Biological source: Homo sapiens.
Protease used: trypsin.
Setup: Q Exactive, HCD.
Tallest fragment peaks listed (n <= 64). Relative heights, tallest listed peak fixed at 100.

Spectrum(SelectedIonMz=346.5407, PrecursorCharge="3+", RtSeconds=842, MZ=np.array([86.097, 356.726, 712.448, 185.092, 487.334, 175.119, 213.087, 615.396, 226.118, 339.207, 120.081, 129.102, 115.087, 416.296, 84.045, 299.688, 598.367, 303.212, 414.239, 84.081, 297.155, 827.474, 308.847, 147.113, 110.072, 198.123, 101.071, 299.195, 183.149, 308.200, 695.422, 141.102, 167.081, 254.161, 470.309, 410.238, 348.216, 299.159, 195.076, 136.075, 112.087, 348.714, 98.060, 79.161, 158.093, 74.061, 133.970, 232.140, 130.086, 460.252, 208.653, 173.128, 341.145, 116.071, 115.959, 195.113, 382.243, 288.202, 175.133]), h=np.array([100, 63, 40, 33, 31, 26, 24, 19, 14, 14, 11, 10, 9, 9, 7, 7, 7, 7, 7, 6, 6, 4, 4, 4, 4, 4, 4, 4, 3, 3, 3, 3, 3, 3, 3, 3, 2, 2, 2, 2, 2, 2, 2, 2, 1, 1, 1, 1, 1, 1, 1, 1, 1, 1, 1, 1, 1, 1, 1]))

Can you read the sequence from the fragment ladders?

The precursor, m/z 346.5407 with charge state 3+, has neutral mass 1036.600 Da.

y series read C-terminus first; origin at water plus a proton (19.018):
y1 175.119: +156.101 = R
y2 303.212: +128.093 = K
y3 416.296: +113.084 = L/I
y4 487.334: +71.038 = A
y5 615.396: +128.062 = Q
y6 712.448: +97.052 = P
y7 827.474: +115.026 = D
From the last y ion to the intact peptide (MH+): 210.13 = a gap that could be L/I + P

Together the steps give <gap 210.13>DPQALKR, with each open stretch written as its mass. L = Leu or Ile.

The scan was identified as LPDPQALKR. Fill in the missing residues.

- LP: calculated 210.137, observed 210.13
Calculated mass 1036.603 Da; observed 1036.600 Da.

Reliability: 0.99
Labelled peaks:
- immonium L/I, 86.097
- y6++, 356.726
- y6, 712.448
- internal-PD-CO, 185.092
- y4, 487.334
- y1, 175.119
- internal-PD, 213.087
- y5, 615.396
- internal-PQ, 226.118
- y3, 416.296
- immonium Q-NH3, 84.045
- y5-NH3++, 299.688
- y5-NH3, 598.367
- y2, 303.212
- y7++, 414.239
- immonium K-NH3, 84.081
- internal-PQA, 297.155
- y7, 827.474
- y8+++, 308.847
- internal-PQ-CO, 198.123
- immonium Q, 101.071
- a2, 183.149
- y5++, 308.200
- y6-NH3, 695.422
- y4-NH3, 470.309
- internal-PQAL, 410.238
- y6-NH3++, 348.216
- immonium R-NH3, 112.087
- y1-NH3, 158.093
- y3++, 208.653
- internal-DPQ, 341.145